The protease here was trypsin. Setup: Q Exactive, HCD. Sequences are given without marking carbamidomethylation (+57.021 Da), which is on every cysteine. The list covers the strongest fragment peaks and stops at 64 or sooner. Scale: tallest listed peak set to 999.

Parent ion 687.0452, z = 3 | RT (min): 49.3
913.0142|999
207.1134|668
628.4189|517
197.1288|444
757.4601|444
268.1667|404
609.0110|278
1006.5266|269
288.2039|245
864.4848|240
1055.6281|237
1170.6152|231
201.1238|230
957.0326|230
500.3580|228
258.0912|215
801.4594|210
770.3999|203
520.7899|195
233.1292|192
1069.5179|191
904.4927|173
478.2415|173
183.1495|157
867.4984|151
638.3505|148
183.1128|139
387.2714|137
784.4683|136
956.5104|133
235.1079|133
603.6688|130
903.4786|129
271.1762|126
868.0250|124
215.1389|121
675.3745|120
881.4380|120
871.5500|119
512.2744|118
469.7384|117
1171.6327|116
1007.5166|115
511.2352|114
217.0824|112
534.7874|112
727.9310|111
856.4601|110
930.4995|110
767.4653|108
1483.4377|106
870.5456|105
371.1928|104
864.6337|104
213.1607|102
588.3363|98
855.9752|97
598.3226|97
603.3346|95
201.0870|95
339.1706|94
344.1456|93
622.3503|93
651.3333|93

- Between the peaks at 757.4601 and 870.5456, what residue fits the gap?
  They sit 113.0855 apart, and that matches leucine or isoleucine (L/I) (residue mass 113.0841).

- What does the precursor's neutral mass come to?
  2058.114 Da = 3 × (m/z − 1.00728).

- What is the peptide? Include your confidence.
  FSPCIRKDGQIEQLVLR
Est. probability: 0.99

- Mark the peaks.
  y2 at 288.20, y3 at 387.27, y4 at 500.36, y5 at 628.42, y6 at 757.46, y7 at 870.55, y9 at 1055.63, y12²⁺ at 727.93, y13²⁺ at 784.47, y14²⁺ at 864.48, y15²⁺ at 913.01, y15³⁺ at 609.01, b2 at 235.11, y2-NH3 at 271.18, y14-NH3²⁺ at 855.98, y15-NH3²⁺ at 904.49, a2 at 207.11, int(QIE) at 371.19, int(PCIRKD) at 770.40